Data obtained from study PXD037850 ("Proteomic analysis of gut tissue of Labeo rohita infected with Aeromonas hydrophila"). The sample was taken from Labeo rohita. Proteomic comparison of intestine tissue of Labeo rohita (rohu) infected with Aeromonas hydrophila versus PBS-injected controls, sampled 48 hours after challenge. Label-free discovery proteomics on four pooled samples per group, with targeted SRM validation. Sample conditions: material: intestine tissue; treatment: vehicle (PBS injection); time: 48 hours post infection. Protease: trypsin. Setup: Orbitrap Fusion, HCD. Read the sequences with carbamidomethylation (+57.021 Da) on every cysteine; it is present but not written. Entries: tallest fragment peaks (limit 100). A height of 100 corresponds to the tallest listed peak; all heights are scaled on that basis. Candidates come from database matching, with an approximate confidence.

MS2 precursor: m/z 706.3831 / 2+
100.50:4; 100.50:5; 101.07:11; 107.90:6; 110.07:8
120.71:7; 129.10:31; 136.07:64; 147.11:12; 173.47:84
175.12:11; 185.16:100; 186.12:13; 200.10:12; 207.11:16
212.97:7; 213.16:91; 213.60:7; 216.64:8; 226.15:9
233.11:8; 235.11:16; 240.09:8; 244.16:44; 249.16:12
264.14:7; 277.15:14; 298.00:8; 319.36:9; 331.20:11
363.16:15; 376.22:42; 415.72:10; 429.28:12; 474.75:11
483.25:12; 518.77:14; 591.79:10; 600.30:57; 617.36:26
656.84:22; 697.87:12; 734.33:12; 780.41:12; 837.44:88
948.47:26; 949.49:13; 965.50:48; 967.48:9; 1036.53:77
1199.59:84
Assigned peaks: 147.11 [y_1 +K], 244.16 [y_2 +P], 429.28 [y_4 +GK], 617.36 [y_6 +ST], 837.44 [y_8 +GY], 965.50 [y_9 +Q], 483.25 [y_9++], 1036.53 [y_10 +A], 518.77 [y_10++], 1199.59 [y_11 +Y], 600.30 [y_11++], 656.84 [y_12++ +L], 213.16 [b_2 +VL], 376.22 [b_3 +Y], 129.10 [y_1-H2O], 226.15 [y_2-H2O], 948.47 [y_9-NH3], 591.79 [y_11-NH3++], 185.16 [a_2], 697.87 [prec-NH3++], 186.12 [int(GK)], 200.10 [int(AQ)], 207.11 [int(YA-CO)], 235.11 [int(YA)], 249.16 [int(LY-CO)], 277.15 [int(LY)], 363.16 [int(YAQ)], 101.07 [imm Q], 136.07 [imm Y]
First choice: VLYAQGYSTGKPK, probability 99%
Modifications: none
Calculated mass: 1410.7507 Da
Species: Labeo rohita